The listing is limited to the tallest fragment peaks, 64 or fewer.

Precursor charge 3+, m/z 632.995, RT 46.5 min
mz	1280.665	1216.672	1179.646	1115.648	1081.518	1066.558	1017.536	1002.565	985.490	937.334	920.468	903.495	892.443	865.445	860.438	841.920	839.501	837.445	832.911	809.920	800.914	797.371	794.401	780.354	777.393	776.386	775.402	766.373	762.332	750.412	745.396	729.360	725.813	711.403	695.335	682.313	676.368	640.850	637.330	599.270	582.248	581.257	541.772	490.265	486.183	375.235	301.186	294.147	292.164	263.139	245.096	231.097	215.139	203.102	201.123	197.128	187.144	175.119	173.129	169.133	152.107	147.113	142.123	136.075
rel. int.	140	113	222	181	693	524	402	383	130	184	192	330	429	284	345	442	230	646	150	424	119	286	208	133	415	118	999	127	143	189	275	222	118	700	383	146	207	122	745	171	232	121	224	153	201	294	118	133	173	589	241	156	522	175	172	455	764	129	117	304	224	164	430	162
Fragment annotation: 147.113 y1 | 294.147 y2 | 775.402 y7 | 903.495 y8 | 1066.558 y9 | 1179.646 y10 | 640.850 y11++ | 676.368 y12++ | 777.393 y14++ | 841.920 y15++ | 892.443 y16++ | 215.139 b2 | 301.186 y3-CH4SO | 711.403 y7-CH4SO | 839.501 y8-CH4SO | 1002.565 y9-CH4SO | 1115.648 y10-CH4SO | 745.396 y14-CH4SO++ | 809.920 y15-CH4SO++ | 832.911 y15-H2O++ | 860.438 y16-CH4SO++ | 197.128 b2-H2O | 599.270 b6-H2O | 187.144 a2 | 136.075 Imm-Y
Interpretation: LTESDATLYKPALEAM[Oxidation]K 99%
Modified residues: oxidation on M16
Share of listed intensity explained: 48%
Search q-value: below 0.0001
Protein match: 26S proteasome regulatory subunit RPN1 (SMACR_04798, A0A8S9A7L0)
Location: 66-82
Species: Sordaria macrospora
Observed mass: 1895.963 Da
Stretches of unproven order: S4-D5, P11-A15

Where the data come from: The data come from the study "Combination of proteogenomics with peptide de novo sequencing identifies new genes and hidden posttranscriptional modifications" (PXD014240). organism=Sordaria macrospora. Recorded for this sample: strain: R19027 (wild type); genotype: wild type; genome: PRJNA391581; material: mycelium; time: 7 days; medium: BMM liquid medium; method: trypsin digestion, pH 8. The peptides come from proteins digested with trypsin.